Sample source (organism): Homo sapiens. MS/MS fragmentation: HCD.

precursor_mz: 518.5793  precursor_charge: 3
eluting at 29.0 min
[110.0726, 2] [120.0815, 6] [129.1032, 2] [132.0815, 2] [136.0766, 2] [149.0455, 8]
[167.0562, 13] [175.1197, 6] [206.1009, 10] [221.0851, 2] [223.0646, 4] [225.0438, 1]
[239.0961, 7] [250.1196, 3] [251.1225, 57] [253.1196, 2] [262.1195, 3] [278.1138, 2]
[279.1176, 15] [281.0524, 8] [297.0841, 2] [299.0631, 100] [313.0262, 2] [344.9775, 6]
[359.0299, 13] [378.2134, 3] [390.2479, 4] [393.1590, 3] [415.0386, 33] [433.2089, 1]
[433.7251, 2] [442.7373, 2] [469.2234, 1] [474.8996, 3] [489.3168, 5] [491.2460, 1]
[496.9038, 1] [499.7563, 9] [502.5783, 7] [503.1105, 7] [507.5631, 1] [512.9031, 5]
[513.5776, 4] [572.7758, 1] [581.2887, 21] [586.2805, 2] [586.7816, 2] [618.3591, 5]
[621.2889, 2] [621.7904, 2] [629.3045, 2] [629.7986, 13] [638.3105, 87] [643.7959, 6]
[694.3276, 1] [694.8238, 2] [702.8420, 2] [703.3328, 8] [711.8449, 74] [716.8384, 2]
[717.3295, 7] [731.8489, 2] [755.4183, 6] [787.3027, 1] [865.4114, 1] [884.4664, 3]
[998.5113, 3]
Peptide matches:
- MFNYNEHEVSKR | secure, 99%
Modifications: none
Formula: C67H100N20O21S
Theoretical neutral mass: 1552.7093 Da
Matched intensity: 57%
Bond coverage: 10 of 11
Protein: Pre-mRNA-processing factor 39 (PRPF39, Q86UA1)
Location: 320-331
Taxon: Homo sapiens
Order not shown by the fragments: S10-K11
Assignments: y10^2 = 638.3105, y11^2 = 711.8449, a2 = 251.1225, y9^2 = 581.2887, b2 = 279.1176, y10-17^2 = 629.7986, y8^2 = 499.7563, y11-17^2 = 703.3328, y1 = 175.1197, immonium F = 120.0815, y6 = 755.4183, parent-17^3 = 512.9031, y5 = 618.3591, y4 = 489.3168, y3 = 390.2479, int FN = 262.1195, int NY-28 = 250.1196, y8 = 998.5113, y11^3 = 474.8996, b3 = 393.1590, y6^2 = 378.2134, y7 = 884.4664, y10-18^2 = 629.3045, int NY = 278.1138, immonium Y = 136.0766, y11-18^2 = 702.8420, y7^2 = 442.7373, immonium H = 110.0726, y7-18^2 = 433.7251, y8-17^2 = 491.2460, y9-17^2 = 572.7758